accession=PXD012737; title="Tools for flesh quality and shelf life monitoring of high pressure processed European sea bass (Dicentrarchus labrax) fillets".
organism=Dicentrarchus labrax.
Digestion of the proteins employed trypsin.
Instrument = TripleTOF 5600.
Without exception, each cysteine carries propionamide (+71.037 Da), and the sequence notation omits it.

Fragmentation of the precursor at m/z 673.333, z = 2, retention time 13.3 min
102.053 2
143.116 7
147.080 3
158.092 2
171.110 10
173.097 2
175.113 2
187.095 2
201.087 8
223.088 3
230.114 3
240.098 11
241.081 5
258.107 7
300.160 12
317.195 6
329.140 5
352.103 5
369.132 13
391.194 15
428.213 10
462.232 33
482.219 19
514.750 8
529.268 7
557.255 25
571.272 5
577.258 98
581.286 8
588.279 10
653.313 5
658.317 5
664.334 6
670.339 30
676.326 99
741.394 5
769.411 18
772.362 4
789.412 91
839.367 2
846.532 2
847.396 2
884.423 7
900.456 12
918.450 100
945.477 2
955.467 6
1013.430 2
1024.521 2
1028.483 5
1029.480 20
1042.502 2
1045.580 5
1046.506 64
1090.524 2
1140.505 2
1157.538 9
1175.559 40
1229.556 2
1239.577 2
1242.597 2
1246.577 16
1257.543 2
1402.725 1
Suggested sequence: VAEQELVDASER
Estimated confidence: near certain
Elemental formula: C55H92N16O23 | Monoisotopic mass: 1344.6521 Da | Cleavages seen: 10 of 11 | Measured neutral mass: 1344.651 Da
Marked peaks:
mz,ion
391.194,y3
462.232,y4
577.258,y5
676.326,y6
789.412,y7
918.450,y8
1046.506,y9
1175.559,y10
588.279,y10++
1246.577,y11
171.110,b2
300.160,b3
428.213,b4
557.255,b5
670.339,b6
769.411,b7
884.423,b8
955.467,b9
1042.502,b10
158.092,y1-NH3
658.317,y6-H2O
900.456,y8-H2O
1028.483,y9-H2O
1029.480,y9-NH3
514.750,y9-H2O++
1157.538,y10-H2O
1229.556,y11-NH3
653.313,b6-NH3
143.116,a2
664.334,prec-H2O++
201.087,int. AE
230.114,int. EQ-CO
240.098,int. EQ-H2O
258.107,int. EQ
102.053,Imm-E